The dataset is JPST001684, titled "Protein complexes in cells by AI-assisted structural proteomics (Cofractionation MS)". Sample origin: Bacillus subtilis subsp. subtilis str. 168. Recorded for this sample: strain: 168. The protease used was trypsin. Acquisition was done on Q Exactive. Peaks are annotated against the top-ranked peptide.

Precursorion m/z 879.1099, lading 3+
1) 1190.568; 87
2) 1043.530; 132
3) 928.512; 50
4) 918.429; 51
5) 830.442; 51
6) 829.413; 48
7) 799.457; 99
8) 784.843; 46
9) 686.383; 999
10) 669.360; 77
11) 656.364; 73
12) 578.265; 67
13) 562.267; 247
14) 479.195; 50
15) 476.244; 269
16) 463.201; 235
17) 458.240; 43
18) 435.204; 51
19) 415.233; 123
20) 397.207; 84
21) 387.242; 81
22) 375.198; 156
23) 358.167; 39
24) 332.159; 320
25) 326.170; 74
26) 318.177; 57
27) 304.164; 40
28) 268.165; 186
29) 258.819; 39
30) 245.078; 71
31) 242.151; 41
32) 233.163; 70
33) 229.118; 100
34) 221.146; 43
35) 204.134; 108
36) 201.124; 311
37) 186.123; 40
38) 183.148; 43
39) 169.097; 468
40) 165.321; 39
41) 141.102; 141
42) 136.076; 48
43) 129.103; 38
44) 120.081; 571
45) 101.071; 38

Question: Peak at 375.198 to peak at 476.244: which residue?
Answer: Gap 101.046: threonine (T), residue mass 101.048.

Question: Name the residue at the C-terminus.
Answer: K = lysine.

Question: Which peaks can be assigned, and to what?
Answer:
m/z 686.383: y7
m/z 120.081: Imm-F
m/z 169.097: internal-PA
m/z 332.159: internal-PAY
m/z 201.124: a2
m/z 476.244: y5
m/z 562.267: internal-PAYMV
m/z 463.201: internal-PAYM
m/z 268.165: internal-VPA
m/z 375.198: y4
m/z 141.102: internal-PA-CO
m/z 1043.530: y10
m/z 415.233: internal-PAVF
m/z 204.134: y2
m/z 229.118: b2
m/z 799.457: y8
m/z 1190.568: y11
m/z 397.207: b4
m/z 669.360: y7-NH3
m/z 326.170: b3
m/z 245.078: internal-DE
m/z 318.177: y3
m/z 928.512: y9
m/z 136.076: Imm-Y
m/z 458.240: y5-H2O
m/z 242.151: internal-IQ
m/z 186.123: y2-H2O
m/z 358.167: y4-NH3
m/z 129.103: y1-H2O
m/z 101.071: Imm-Q

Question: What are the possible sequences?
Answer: DLPAYMVPAVFIQM[Oxidation]DELPLTGNGK, 0.95

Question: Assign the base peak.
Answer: It is y7 at m/z 686.383: the last 7 residues (PLTGNGK), charge 1+.

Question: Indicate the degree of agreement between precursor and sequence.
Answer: We calculate m/z 879.1097, so the error is +0.2 ppm.